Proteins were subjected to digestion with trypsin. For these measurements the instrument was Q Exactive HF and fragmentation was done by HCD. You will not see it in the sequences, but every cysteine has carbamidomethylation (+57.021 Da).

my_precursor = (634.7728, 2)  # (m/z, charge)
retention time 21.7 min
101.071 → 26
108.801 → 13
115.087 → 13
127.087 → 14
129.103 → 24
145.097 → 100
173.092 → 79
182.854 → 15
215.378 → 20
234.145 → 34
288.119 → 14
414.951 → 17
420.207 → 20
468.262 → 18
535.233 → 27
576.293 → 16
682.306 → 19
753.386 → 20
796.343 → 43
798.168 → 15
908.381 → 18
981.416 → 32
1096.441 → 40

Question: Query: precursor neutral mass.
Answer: 1267.531 Da, calculated as (m/z − 1.00728) × 2.

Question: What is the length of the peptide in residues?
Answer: It contains 12 residues.

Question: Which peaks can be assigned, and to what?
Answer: y2 234.145, y4 420.207, y5 535.233, y6 682.306, y7 796.343, y9 981.416, y10 1096.441, b2 173.092, b3 288.119, y1-H2O 129.103, a2 145.097, imm. Q 101.071

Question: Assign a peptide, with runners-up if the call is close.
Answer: TADGQNFDADSK
Posterior probability: 99%

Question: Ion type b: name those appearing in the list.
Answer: b2 and b3.

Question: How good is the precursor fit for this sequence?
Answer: Theory gives m/z 634.7731; the error is then -0.5 ppm.

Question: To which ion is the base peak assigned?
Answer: m/z 145.097: a2, the first 2 residues (TA), charge 1+, minus CO.

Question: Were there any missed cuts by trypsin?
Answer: No missed cleavages.